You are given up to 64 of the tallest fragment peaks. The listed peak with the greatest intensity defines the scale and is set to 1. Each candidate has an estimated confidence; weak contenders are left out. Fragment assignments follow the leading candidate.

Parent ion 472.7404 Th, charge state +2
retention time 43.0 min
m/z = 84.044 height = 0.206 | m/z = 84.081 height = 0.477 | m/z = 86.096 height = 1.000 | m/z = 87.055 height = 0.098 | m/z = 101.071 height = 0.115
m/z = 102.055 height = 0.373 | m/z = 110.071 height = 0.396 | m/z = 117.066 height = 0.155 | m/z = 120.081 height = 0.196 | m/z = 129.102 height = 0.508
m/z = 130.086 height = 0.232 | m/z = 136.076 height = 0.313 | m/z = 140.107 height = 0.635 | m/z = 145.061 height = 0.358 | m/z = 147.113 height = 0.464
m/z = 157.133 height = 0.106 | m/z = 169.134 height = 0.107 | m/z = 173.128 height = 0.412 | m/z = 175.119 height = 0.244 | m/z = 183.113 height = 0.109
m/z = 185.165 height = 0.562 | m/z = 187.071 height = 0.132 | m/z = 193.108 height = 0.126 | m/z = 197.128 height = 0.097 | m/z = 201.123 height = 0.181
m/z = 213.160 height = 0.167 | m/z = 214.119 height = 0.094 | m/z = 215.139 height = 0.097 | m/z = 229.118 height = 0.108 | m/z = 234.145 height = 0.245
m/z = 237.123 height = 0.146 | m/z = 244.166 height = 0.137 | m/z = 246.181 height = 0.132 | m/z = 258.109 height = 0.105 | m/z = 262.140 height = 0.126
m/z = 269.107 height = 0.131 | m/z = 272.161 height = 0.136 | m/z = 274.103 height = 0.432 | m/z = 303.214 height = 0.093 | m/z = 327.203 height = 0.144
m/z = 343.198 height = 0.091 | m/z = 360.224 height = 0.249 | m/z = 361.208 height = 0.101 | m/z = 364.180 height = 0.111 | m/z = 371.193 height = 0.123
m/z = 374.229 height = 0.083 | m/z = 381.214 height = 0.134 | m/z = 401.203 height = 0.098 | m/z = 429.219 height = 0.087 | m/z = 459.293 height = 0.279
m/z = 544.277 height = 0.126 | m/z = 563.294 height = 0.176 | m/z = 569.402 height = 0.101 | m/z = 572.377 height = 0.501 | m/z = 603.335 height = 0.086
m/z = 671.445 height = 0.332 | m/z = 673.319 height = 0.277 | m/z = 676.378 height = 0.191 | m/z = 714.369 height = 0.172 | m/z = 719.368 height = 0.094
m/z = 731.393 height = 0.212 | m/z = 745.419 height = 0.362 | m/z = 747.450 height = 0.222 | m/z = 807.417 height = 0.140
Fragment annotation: y1 147.113; y2 234.145; y3 381.214; y4 544.277; y5 673.319; b2 272.161; b3 401.203; y1-H2O 129.102; y1-NH3 130.086; a2 244.166; immonium E-H2O 84.044; immonium K-NH3 84.081; immonium E 102.055; immonium F 120.081; immonium Y 136.076
Proposed sequence: SK(+56.03)EYFSK
Conf.: 90%
Other possibilities: -
Molecular formula: C44H65N9O14 | Theoretical neutral mass: 943.4651 Da | Precursor error: +1.2 ppm | Explained intensity: 28% | Bonds covered: 5 of 6 | Neutral mass: 943.466 Da | Order not shown by the fragments: S1-K2

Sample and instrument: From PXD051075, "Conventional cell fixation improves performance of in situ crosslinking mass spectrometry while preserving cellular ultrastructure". The study's record names Escherichia coli and Homo sapiens. Sample conditions: strain: A549; material: cells; treatment: 4% formaldehyde fixation; dose: 1 mM labeling reagent; time: 30 min labeling; medium: Ham's F-12K with 10% FBS. Proteins were digested with trypsin. Instrument = Orbitrap Eclipse; fragmentation = HCD.